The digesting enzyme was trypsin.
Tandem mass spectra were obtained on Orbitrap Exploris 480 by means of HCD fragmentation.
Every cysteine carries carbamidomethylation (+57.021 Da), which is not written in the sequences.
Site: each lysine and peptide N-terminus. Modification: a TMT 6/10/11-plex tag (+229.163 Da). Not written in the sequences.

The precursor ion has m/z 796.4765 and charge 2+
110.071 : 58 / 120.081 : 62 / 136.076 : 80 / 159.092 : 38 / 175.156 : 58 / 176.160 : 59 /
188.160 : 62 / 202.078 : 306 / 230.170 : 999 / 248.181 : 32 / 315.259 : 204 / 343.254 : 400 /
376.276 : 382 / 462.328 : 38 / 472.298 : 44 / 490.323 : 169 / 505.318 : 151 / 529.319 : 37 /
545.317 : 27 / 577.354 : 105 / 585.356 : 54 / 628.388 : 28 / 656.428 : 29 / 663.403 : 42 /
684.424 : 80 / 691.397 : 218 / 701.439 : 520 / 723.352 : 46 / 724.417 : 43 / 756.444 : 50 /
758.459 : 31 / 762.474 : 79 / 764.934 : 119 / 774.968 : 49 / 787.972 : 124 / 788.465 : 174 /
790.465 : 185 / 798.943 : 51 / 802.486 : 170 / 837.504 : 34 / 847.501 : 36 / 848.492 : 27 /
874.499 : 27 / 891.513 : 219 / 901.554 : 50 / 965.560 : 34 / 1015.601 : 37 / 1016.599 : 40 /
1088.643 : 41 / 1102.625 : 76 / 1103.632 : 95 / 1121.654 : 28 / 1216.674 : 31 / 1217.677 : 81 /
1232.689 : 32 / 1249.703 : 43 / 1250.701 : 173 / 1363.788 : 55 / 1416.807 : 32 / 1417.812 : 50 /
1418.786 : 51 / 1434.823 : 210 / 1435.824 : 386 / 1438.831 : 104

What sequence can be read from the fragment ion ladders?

With m/z 796.4765 and charge 2+, the precursor has a neutral mass of 1590.938 Da.

The y series is read from the C-terminus and starts from water plus a proton (19.018):
y1 376.276: +357.258 = K(+229.16)
y2 505.318: +129.042 = E
y4 701.439: +196.121 = a gap, perhaps P + V
y5 802.486: +101.047 = T
y6 901.554: +99.068 = V
y7 1015.601: +114.047 = N
y8 1102.625: +87.024 = S
y9 1249.703: +147.078 = F
From the final y ion to the whole peptide (MH+): 342.24 = L/I with the terminal +229.16

b ions in order from the N-terminus, measured from a proton (1.007):
b1 343.254: +342.247 = L/I with the terminal +229.16
b2 490.323: +147.069 = F
b3 577.354: +87.031 = S
b4 691.397: +114.043 = N
b5 790.465: +99.068 = V
b6 891.513: +101.048 = T
b? 1216.674: +325.161 = residues not identified by this step
Delta (MH+ - H2O - last b): 357.26 = K(+229.16)

Sequence with mass gaps: LFSNVT{196.121}EK. L = Leu or Ile.

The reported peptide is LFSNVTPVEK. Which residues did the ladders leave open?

Gap 196.121 -> PV (196.121)
Its calculated mass is 1590.939 Da, and the precursor gives 1590.938.

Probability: 99%
Peak labels: Imm-F at 120.081, whole tag at 230.170, a1 at 315.259, b1 at 343.254, y1 at 376.276, a2 at 462.328, b2 at 490.323, y2 at 505.318, b3 at 577.354, a4 at 663.403, b4 at 691.397, y4 at 701.439, a5 at 762.474, b5 at 790.465, y5 at 802.486, b6 at 891.513, y6 at 901.554, y7 at 1015.601, y7 13C at 1016.599, y8 at 1102.625, y8 13C at 1103.632, b9 at 1216.674, y9 at 1249.703